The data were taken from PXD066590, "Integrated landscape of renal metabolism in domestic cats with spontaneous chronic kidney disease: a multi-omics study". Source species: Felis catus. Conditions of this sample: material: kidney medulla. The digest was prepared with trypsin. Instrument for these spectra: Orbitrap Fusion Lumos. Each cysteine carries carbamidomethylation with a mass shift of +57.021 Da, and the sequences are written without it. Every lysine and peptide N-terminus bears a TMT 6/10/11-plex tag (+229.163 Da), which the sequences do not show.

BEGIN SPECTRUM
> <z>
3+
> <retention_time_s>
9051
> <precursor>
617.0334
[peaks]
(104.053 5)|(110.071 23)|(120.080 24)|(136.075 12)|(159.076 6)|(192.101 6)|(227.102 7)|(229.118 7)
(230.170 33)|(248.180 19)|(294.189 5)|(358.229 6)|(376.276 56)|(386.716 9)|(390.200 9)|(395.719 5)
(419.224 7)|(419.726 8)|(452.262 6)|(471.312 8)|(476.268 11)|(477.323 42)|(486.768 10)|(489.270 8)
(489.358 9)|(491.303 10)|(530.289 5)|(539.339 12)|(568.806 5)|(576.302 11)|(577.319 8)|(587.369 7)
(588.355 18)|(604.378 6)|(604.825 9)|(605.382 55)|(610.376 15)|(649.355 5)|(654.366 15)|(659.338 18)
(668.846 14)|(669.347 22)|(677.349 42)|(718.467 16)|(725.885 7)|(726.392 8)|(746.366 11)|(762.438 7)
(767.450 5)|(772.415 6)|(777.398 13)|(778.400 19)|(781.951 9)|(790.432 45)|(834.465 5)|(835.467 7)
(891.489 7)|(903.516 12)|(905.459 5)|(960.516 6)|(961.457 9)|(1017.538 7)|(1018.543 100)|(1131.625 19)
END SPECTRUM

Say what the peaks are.
y(1) 376.28 | y(2) 477.32 | y(3) 605.38 | y(4) 718.47 | b(1) 390.20 | b(2) 489.27 | b(3) 576.30 | b(4) 677.35 | b(5) 790.43 | b(6) 903.52 | b(7) 1018.54 | b(8) 1131.63 | y(3)-18 587.37 | y(3)-17 588.36 | y(3)-18^2 294.19 | b(4)-18 659.34 | b(5)-18 772.42 | a(4) 649.36 | a(5) 762.44 | internal-LD 229.12 | intact tag 230.17

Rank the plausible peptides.
CVSTLLDLIQTK
Certainty: high

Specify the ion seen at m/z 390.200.
It is b(1) at m/z 390.200: the first residue (C), charge 1+.